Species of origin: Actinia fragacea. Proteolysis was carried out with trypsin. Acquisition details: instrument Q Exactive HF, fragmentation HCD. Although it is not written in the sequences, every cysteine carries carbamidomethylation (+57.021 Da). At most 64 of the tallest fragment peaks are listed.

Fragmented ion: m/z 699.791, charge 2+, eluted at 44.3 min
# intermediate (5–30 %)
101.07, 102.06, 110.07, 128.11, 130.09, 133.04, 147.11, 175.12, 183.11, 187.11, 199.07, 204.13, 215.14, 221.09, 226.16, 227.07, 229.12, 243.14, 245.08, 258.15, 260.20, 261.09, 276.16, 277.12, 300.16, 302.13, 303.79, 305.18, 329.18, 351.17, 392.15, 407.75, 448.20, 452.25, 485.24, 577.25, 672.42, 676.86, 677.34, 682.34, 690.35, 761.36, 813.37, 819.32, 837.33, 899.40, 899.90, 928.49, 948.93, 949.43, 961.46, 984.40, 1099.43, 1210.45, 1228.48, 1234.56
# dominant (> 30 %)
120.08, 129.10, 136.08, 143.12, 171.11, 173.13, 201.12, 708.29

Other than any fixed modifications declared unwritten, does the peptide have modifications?
No, nothing to report.

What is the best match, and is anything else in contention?
GLEDFEMEGDEK [confident]

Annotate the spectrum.
143.12 -> a2, 171.11 -> b2, 129.10 -> y1-H2O, 120.08 -> F immonium, 708.29 -> y6, 1099.43 -> y9, 448.20 -> y4, 102.06 -> E immonium, 984.40 -> y8, 837.33 -> y7, 147.11 -> y1, 577.25 -> y5, 1228.48 -> y10, 245.08 -> internal ED, 276.16 -> y2, 258.15 -> y2-H2O, 819.32 -> y7-H2O, 277.12 -> internal FE, 130.09 -> y1-NH3, 243.14 -> internal LE, 392.15 -> internal EDF, 1210.45 -> y10-H2O, 227.07 -> internal ED-H2O, 300.16 -> b3, 215.14 -> internal LE-CO, 261.09 -> internal EM

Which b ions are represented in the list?
b2 and b3.

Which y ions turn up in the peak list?
y1, y2, y4, y5, y6, y7, y8, y9 and y10.